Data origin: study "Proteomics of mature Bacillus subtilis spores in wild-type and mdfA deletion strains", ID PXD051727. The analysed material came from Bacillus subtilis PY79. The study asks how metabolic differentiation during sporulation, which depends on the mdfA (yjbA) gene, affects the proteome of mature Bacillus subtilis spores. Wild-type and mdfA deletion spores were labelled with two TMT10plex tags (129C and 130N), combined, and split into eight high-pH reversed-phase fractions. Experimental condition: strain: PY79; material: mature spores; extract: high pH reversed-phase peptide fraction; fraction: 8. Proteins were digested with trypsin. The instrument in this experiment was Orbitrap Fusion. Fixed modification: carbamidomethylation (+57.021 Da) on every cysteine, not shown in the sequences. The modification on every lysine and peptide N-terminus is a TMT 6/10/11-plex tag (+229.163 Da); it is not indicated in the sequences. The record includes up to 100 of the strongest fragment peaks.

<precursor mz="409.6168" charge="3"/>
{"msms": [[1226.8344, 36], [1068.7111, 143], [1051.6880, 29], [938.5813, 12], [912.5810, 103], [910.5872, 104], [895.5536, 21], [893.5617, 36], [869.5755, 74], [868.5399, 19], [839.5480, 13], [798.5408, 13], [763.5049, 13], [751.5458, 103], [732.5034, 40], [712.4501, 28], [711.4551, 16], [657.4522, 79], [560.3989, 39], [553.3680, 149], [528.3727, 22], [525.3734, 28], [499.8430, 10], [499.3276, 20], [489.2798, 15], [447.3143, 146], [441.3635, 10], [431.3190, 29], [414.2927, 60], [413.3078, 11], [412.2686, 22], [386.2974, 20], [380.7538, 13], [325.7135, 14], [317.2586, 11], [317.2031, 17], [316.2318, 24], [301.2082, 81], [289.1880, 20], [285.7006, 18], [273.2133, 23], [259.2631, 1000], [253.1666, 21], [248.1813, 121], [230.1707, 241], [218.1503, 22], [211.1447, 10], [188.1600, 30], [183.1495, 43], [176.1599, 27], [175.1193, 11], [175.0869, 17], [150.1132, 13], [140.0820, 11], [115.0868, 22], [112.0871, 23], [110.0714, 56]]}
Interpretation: ALRPIAK [99%]
Monoisotopic mass: 1225.8276 Da
Precursor error: +0.8 ppm
Intensity explained: 28%
Bond coverage: 5 of 6
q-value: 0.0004
Order not shown by the fragments: A6-K7
Peak labels: 230.1707 whole tag, 553.3680 b3-NH3, 447.3143 y2, 301.2082 b1, 657.4522 y4, 414.2927 b2, 560.3989 y3, 1226.8344 p, 273.2133 a1, 112.0871 imm(R-NH3), 386.2974 a2, 285.7006 b3++, 325.7135 b4-NH3++, 763.5049 b5-NH3